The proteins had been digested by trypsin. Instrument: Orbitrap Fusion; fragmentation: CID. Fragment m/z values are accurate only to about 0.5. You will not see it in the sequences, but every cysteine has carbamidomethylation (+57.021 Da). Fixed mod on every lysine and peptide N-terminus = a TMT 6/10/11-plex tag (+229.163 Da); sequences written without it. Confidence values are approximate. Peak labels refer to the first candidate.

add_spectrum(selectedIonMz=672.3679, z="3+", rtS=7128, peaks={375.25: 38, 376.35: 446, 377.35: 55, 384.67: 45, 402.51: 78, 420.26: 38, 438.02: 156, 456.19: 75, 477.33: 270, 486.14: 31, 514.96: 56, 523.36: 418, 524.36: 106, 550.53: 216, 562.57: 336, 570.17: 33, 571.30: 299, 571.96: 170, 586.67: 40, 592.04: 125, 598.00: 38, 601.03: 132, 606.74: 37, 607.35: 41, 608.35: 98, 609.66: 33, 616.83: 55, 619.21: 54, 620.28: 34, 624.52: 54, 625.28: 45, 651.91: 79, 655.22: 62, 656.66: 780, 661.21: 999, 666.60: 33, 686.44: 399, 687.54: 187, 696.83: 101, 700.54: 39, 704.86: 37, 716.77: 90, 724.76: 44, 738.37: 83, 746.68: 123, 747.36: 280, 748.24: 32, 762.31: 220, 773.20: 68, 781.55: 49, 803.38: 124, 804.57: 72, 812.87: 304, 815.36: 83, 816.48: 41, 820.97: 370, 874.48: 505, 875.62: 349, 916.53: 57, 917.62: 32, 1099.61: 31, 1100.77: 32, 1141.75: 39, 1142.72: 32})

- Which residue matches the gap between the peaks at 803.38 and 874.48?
  Delta = 71.10; match: alanine (A) (residue mass 71.04).

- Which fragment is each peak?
  y1 (376.35) | y2 (523.36) | y3 (686.44) | y4 (815.36) | y5 (916.53) | y8 (1141.75) | y8++ (571.30) | b5 (803.38) | b6 (874.48) | b9 (1099.61) | b9++ (550.53) | b10++ (601.03) | b12++ (747.36) | b7-H2O++ (477.33) | b10-H2O++ (592.04) | b11-H2O++ (656.66) | b12-H2O++ or b12-NH3++ (738.37) | y1 13C (377.35) | y2 13C (524.36) | y3 13C (687.54) | b5 13C (804.57) | y4 13C (816.48) | b6 13C (875.62) | y5 13C (917.62) | y8 13C (1142.72)

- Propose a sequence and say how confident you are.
  ETPVFAPGATEYFK
Assignment confidence: very high